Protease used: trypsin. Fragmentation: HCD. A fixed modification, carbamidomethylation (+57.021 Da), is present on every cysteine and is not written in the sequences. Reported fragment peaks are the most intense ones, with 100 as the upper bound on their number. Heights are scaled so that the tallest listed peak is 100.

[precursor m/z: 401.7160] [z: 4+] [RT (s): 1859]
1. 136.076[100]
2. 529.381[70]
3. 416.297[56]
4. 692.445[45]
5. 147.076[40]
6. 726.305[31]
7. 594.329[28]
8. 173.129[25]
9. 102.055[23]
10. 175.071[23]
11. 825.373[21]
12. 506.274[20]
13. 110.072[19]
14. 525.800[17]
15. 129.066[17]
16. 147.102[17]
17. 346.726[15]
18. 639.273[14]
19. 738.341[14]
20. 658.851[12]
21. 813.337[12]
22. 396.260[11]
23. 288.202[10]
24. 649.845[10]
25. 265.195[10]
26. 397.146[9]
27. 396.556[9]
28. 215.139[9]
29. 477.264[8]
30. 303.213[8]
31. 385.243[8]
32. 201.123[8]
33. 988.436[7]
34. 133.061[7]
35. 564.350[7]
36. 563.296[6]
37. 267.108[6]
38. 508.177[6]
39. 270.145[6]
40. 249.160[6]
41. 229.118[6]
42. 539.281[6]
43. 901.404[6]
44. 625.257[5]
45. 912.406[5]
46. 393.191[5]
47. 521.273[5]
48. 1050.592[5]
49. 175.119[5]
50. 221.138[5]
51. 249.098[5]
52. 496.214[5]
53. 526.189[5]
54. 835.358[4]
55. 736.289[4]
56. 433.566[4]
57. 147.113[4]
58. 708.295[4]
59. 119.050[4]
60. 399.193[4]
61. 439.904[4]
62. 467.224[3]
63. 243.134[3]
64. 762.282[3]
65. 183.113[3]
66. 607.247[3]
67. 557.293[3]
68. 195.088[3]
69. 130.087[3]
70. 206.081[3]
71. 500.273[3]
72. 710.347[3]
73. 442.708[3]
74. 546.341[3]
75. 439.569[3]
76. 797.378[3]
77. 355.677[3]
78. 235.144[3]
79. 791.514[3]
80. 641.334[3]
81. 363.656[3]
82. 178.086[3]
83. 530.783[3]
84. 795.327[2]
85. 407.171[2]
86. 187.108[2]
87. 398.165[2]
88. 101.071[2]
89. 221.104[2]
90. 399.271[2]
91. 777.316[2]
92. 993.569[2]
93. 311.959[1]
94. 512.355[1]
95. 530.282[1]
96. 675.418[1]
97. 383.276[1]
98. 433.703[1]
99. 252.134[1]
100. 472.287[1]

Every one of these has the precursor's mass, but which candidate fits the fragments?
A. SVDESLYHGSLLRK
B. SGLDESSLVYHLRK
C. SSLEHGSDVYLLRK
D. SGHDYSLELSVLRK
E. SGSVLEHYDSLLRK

C

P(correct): 0.98
Peak labels: y1 (147.11) | y2 (303.21) | y3 (416.30) | y4 (529.38) | y4^2 (265.20) | y5 (692.45) | y5^2 (346.73) | y6 (791.51) | y6^2 (396.26) | y8 (993.57) | y9 (1050.59) | y9^2 (525.80) | y10^2 (594.33) | y10^3 (396.56) | y11^2 (658.85) | y11^3 (439.57) | y12^3 (477.26) | y13^3 (506.27) | b2 (175.07) | b8 (813.34) | b8^2 (407.17) | b9 (912.41) | y1-NH3 (130.09) | y3-NH3 (399.27) | y4-NH3 (512.36) | y5-NH3 (675.42) | y11-H2O^2 (649.85) | b3-H2O (270.15) | b8-H2O (795.33) | b8-H2O^2 (398.17) | a2 (147.08) | int(SL-CO) (173.13) | int(SL-H2O) (183.11) | int(HG) (195.09) | int(SL) (201.12) | int(LE-CO) (215.14) | int(LE) (243.13) | int(EH-H2O) (249.10) | int(EH) (267.11) | int(LLR) (383.28) | int(HGSD) (397.15) | int(SLEH) (467.22) | int(YLLR) (546.34) | immonium E (102.06) | immonium H (110.07) | immonium Y (136.08) | y11^3 isotope (439.90)